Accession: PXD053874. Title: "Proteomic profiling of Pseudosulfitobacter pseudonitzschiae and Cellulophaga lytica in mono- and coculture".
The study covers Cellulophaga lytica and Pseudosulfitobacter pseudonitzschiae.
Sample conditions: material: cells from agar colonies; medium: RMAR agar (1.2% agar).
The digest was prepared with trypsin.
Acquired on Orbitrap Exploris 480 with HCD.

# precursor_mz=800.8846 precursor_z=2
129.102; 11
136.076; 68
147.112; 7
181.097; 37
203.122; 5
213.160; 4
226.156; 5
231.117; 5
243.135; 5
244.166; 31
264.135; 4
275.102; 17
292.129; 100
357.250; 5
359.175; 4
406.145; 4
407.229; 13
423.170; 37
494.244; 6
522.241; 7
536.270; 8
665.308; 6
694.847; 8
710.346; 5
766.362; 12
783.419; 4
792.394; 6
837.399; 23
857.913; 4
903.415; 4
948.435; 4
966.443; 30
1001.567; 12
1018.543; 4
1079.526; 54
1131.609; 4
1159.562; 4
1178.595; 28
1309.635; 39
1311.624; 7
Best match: YQMVLEATEEYPK
Certainty: 0.99
Next best: n/a
PTMs: none; Calculated monoisotopic mass: 1599.7491 Da; Precursor mass error: +3.5 ppm; Bond coverage: 11 of 12; Organism: Cellulophaga lytica; Precursor neutral mass: 1599.755 Da
Peak identities: {"y1-H2O": 129.102, "Y immonium": 136.076, "y1": 147.112, "internal-MV-CO": 203.122, "internal-VL": 213.160, "y2-H2O": 226.156, "internal-MV": 231.117, "internal-LE": 243.135, "y2": 244.166, "a2": 264.135, "b2-NH3": 275.102, "b2": 292.129, "internal-QMV": 359.175, "b3-NH3": 406.145, "y3": 407.229, "b3": 423.170, "a4": 494.244, "b4": 522.241, "y4": 536.270, "y5": 665.308, "y12-H2O++": 710.346, "y6": 766.362, "y7": 837.399, "y8-H2O": 948.435, "y8": 966.443, "y9": 1079.526, "y10": 1178.595, "y11": 1309.635}